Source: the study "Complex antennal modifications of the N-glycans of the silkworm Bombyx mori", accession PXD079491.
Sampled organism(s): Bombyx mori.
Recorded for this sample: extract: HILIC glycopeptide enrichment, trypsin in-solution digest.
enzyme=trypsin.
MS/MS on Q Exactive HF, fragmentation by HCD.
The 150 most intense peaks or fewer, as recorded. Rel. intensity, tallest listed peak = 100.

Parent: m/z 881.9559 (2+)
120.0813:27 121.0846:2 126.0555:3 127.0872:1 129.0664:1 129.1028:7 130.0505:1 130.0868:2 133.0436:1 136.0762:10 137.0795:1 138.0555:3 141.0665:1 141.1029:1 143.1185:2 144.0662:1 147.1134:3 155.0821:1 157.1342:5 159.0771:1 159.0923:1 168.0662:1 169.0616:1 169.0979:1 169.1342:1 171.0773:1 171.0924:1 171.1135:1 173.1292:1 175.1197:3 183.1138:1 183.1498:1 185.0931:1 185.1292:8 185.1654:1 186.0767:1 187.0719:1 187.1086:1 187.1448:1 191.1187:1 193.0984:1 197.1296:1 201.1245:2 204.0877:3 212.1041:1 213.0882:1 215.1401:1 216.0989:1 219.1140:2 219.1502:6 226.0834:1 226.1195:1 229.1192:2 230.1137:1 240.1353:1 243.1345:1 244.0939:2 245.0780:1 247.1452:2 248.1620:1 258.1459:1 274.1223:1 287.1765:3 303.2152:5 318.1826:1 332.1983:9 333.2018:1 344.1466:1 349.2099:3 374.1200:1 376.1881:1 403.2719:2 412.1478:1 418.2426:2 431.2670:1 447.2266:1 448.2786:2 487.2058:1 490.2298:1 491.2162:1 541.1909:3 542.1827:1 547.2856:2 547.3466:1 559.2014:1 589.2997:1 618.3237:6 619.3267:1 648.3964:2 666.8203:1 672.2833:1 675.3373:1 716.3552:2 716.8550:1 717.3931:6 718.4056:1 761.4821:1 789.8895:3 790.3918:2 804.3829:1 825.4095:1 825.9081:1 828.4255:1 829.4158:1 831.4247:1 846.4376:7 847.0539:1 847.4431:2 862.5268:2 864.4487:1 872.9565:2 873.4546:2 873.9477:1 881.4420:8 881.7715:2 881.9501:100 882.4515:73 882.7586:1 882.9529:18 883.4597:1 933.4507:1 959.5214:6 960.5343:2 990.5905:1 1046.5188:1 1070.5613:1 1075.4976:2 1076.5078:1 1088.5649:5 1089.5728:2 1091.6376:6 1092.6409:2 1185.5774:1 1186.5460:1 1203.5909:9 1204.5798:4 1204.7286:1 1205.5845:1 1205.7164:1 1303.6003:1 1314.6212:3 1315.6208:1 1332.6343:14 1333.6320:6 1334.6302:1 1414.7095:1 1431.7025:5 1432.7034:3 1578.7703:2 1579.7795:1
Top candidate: EGENEITQTITVVTTK
Assignment confidence: good, 90%
Lower-ranked matches: -
Modifications: none
Molecular formula: C74H127N19O30
Theoretical neutral mass: 1761.8996 Da
Share of listed intensity explained: 9%
Bond coverage: 12 of 15
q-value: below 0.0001
Order not fixed by the main ion series: E1-G2, E3-E5
Explained peaks: y1-H2O (129.10), y10 (1091.64), y1 (147.11), b5-H2O (541.19), y3 (349.21), y10 iso1 (1092.64), y4 (448.28), y1-NH3 (130.09), y8 (862.53), y6 (648.40), precursor-H2O++ iso1 (873.45), precursor-H2O++ (872.96), y9 (990.59), y11 (1204.73), b5 (559.20), y2 (248.16), b2 (187.07), b6 (672.28), y7 (761.48), b4-H2O (412.15), b2-H2O (169.06), y5 (547.35), a2 (159.08), b13 (1414.71)
Another precursor seems to contribute: KLAFVEDELEVAEDR [z=2] - y1 (175.12), y4 (490.23), y5 (589.30), y7 (831.42), y9 (1075.50), y11 (1303.60)